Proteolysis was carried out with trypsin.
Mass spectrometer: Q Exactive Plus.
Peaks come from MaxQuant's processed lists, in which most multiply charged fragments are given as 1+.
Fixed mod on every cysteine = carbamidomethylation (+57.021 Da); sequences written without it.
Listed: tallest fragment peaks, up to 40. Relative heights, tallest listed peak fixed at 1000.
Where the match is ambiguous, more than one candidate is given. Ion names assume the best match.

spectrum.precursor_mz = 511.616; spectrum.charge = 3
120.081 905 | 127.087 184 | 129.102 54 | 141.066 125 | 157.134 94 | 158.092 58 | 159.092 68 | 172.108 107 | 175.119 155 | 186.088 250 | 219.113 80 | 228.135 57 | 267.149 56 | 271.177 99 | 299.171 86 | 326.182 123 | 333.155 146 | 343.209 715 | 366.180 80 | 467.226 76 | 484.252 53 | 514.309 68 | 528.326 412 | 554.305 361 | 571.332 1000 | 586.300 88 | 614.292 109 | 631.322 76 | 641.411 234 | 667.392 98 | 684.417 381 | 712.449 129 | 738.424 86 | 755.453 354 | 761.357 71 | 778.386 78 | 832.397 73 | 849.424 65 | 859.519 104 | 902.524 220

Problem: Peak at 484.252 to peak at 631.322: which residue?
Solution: Subtraction gives 147.070, which matches the residue mass of phenylalanine (F) (147.068).

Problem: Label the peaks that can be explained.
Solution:
y5	571.33
immonium F	120.08
y3	343.21
y6	684.42
y5-NH3	554.31
y7	755.45
b3	186.09
y8	902.52
y1	175.12
internal NAF	333.16
y3-NH3	326.18
b7-NH3	614.29
y3++	172.11
a4	271.18
y6-NH3	667.39
b4	299.17
internal AF	219.11
internal AFF	366.18
b8	778.39
b7	631.32
b6-NH3	467.23
b9-NH3	832.40
b8-NH3	761.36
y4	514.31
b9	849.42
a3	158.09
internal LN	228.14
b6	484.25

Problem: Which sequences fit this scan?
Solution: GGALNAFFALGK[Carbamyl]PAR (90%)

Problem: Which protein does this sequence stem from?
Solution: fumarylacetoacetase (ALP65_04491, A0A3M5EFA8), residues 103 to 117 (other genes whose proteins hold it: 3).

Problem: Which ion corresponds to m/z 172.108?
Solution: What appears at m/z 172.108 is y3++, namely the last 3 residues (PAR), charge 2+.